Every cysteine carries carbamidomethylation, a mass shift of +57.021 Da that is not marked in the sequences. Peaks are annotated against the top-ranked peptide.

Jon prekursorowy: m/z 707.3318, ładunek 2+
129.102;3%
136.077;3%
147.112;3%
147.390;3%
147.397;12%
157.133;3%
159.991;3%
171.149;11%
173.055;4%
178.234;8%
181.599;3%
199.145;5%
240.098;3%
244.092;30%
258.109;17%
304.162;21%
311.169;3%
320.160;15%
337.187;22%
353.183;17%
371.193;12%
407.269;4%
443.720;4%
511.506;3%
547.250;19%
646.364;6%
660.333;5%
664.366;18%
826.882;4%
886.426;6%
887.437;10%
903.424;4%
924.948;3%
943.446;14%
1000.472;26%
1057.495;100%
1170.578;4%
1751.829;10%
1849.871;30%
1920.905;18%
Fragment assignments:
304.16 y2
547.25 y5
660.33 y6
886.43 y8
443.72 y8^2+
943.45 y9
1000.47 y10
1057.50 y11
1170.58 y12
173.06 b2
244.09 b3
371.19 int ELGA
Proposed peptide: GDALGGGPELGADER, 0.99
Mods: none; Precursor error: -2.9 ppm; Intensity explained: 50%; Order not fixed by the main ion series: G1-D2, P8-E9, G11-D13, E14-R15

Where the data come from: Organisms in this study: Spodoptera frugiperda and Trichoplusia ni. Recorded for this sample: strain: High Five; material: cells; extract: tryptic peptides, high pH reversed-phase prefractionated; method: MaxQuant Andromeda peak list, HCD FTMS. Digestion enzyme: trypsin. These are deconvoluted peaks, so an ion of higher charge, the precursor included, can appear at its 1+ m/z.